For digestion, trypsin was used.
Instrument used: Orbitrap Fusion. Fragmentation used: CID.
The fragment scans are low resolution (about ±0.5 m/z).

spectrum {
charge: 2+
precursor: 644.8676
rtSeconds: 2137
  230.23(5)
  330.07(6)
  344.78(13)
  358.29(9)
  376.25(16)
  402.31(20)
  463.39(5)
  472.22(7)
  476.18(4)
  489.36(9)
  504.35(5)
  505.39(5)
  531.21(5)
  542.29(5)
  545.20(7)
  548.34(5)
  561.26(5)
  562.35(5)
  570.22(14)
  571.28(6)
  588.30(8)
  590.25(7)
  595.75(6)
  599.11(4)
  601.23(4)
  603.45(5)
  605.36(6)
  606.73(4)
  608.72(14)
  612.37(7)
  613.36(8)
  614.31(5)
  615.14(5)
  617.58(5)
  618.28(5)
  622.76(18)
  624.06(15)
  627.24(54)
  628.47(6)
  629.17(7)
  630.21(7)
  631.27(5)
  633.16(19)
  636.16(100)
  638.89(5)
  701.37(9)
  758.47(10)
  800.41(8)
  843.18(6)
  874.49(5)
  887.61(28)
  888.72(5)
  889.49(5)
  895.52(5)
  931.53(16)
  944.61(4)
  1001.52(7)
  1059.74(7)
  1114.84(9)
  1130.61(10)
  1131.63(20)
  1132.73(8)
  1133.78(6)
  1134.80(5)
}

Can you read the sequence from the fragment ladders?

The precursor ion (m/z 644.8676, charge 2+) has a neutral mass of 1287.721 Da.

The y series goes from the C-terminus, and its starting value is water plus a proton (19.018):
y(n) 402.31: +383.29 = an unassigned stretch
y(n) 531.21: +128.90 = E
y(n) 701.37: +170.16 = a gap, perhaps A + V, or G + L/I
y(n) 800.41: +99.04 = V
y(n) 931.53: +131.12 = M
Last y ion to MH+: 357.20 = Q with the terminal +229.16

b ions, from the N-terminus, starting at a proton (1.007):
b1 358.29: +357.28 = Q with the terminal +229.16
b2 489.36: +131.07 = M
b3 588.30: +98.94 = V
b(n) 758.47: +170.17 = a gap, perhaps A + V, or G + L/I
b(n) 887.61: +129.14 = E
b(n) 944.61: +57.00 = G
b(n) 1001.52: +56.91 = G
b(n) 1114.84: +113.32 = L/I
From the last b ion to the whole peptide (MH+ - H2O): 155.88 = R

That gives [+229.1629]-QMV<gap 170.17>EGGLR; these steps do not settle the rest. Mass does not tell L from I, so L stands for either.

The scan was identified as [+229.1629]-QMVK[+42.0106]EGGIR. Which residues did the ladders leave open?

170.17 = K[+42.0106] (calculated 170.106)
Its calculated mass is 1287.717 Da, and the precursor gives 1287.721.

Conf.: high
What each peak is: 636.16 (precursor-H2O(2+)), 887.61 (b5), 402.31 (y4), 931.53 (y8), 570.22 (b3-H2O), 758.47 (b4), 358.29 (b1), 489.36 (b2), 701.37 (y6), 1114.84 (b8), 800.41 (y7), 588.30 (b3), 1001.52 (b7), 472.22 (b2-NH3), 531.21 (y5), 888.72 (b5 isotope), 944.61 (b6)